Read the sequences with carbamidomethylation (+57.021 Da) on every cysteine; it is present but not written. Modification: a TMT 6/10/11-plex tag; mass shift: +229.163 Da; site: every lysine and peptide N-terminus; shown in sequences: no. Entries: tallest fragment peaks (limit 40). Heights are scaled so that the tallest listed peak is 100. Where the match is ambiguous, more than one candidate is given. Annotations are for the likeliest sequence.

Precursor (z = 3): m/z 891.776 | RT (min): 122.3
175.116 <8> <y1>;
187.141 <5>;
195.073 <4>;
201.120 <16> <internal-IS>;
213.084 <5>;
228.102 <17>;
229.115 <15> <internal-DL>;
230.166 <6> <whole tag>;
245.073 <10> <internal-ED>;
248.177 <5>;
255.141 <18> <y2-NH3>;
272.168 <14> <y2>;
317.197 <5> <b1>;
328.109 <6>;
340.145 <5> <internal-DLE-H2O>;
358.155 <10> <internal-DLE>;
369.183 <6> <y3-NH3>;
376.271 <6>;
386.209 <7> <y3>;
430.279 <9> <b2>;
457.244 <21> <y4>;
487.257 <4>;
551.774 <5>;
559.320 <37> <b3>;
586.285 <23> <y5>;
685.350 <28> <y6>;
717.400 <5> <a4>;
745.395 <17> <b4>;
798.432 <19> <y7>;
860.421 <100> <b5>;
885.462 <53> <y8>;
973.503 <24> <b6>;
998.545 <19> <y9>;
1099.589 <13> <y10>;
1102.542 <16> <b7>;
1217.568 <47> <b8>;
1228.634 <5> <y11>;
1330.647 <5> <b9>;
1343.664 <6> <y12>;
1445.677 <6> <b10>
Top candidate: SIEWDLEDLDETISIVEANPR, confident, 99%
Modifications: only the fixed ones
Chemical formula: C114[13C]4H186N27[15N]O42
Intensity explained: 91%
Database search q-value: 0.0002
Neutral mass: 2672.306 Da

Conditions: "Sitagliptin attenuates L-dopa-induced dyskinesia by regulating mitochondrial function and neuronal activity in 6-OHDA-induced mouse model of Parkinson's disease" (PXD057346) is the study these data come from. Sample organism: Mus musculus. Sample details: run type: fraction series; material: striatum; mixed conditions: vehicle + L-dopa and sitagliptin + L-dopa; fraction: fraction 09. The protease used was trypsin. The fragmentation method was HCD, and the measurements were made on Orbitrap Exploris 240.